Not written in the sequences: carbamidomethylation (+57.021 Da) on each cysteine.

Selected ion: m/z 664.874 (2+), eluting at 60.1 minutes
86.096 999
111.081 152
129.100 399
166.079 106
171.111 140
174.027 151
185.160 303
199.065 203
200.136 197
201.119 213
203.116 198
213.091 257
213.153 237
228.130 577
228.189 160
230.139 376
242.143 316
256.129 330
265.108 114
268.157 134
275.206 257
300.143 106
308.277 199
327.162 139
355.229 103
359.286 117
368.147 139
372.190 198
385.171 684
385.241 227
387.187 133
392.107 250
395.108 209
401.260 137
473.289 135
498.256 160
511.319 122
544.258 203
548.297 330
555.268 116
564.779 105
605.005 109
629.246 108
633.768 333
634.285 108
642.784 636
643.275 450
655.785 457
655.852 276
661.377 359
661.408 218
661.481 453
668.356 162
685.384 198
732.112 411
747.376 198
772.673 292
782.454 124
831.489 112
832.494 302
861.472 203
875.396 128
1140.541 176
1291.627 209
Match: [+27.9949]-NIEIGIIGTDKK
Certainty: 85%
Next best: something else (15%)
Calculated mass: 1327.7347 Da; Cleavages seen: 7 of 11; Source protein: Proteasome subunit alpha type (L484_009634, W9R4F2); Position in protein: 207-218; Precursor neutral mass: 1327.733 Da; Residues whose order the peaks leave open: N1-I2, G8-D10
Peak annotations: 86.096 Imm-L/I, 129.100 y1-H2O, 228.130 a2, 256.129 b2, 275.206 y2, 368.147 b3-NH3, 385.171 b3, 385.241 int IIGT, 387.187 int IGTD, 498.256 b4, 548.297 y5, 555.268 b5, 661.377 y6, 668.356 b6, 831.489 y8

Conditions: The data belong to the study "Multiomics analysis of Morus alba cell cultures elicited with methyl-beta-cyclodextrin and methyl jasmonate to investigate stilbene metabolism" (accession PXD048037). The sample was taken from Morus alba. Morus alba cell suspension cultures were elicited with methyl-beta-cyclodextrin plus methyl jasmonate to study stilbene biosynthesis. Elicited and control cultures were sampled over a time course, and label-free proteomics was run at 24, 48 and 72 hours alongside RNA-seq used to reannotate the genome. Sample details: material: suspension culture cells; extract: total protein, phenol extraction, tryptic digest; time: 72 h. The peptides come from proteins digested with trypsin. The measurements used 6550 iFunnel Q-TOF LC/MS as the mass spectrometer and CID for fragmentation.